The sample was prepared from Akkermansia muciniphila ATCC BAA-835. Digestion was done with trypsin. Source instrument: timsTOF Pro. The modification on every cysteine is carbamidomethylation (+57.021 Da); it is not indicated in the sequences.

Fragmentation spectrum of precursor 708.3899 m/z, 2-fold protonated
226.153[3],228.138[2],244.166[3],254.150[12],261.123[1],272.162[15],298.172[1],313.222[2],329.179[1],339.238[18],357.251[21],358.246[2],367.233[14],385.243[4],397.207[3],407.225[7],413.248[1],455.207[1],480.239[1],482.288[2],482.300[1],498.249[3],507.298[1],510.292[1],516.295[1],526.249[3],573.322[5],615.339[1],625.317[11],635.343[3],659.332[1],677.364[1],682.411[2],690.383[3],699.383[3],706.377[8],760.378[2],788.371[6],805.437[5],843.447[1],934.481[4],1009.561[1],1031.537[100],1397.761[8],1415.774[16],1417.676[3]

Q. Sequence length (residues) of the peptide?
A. It contains 13 residues.

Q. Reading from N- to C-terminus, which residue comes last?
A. Lysine [K].

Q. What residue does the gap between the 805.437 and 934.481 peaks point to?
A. The residue mass of glutamate (E) is 129.043, which matches the gap of 129.044.

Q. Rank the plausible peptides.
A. LGTIPEVAEVYPK, 99%

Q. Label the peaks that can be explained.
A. 1031.537 [y9]; 357.251 [a4]; 1415.774 [parent]; 272.162 [b3]; 367.233 [b4-18]; 254.150 [b3-18]; 625.317 [internal-PEVAEV]; 706.377 [y6]; 407.225 [y3]; 805.437 [y7]; 934.481 [y8]; 385.243 [b4]; 244.166 [y2]; 699.383 [parent-18^2]; 226.153 [y2-18]; 635.343 [y5]; 526.249 [internal-PEVAE]; 397.207 [internal-PEVA]; 482.300 [b5]; 261.123 [internal-YP]; 1009.561 [b10]